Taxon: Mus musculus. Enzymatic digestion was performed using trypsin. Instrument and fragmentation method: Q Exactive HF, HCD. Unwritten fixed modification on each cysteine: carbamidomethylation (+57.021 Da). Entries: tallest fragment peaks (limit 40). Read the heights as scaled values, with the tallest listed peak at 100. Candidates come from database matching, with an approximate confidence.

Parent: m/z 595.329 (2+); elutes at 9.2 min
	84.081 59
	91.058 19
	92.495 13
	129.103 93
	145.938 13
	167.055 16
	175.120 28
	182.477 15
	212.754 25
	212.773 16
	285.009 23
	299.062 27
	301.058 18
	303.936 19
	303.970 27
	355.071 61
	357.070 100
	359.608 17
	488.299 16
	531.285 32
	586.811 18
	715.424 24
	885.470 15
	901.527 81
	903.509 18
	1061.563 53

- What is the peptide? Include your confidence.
  KCSVNLANKR
Estimated confidence: confident

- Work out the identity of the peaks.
  y1 +R = 175.12; y4 +ANK = 488.30; y6 +NL = 715.42; y8 +SV = 901.53; y9 +C = 1061.56; y9++ = 531.29; prec-NH3++ = 586.81; K-NH3 immonium = 84.08

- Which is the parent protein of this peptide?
  Four and a half LIM domains protein 1 (Fhl1, P97447), residues 254 to 263.

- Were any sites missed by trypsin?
  No cut occurred after K1 and K9, so the count is 2.

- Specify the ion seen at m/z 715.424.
  The annotation at m/z 715.424 is y6, which stands for the last 6 residues (NLANKR), charge 1+.

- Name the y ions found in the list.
  y1, y4, y6, y8 and y9.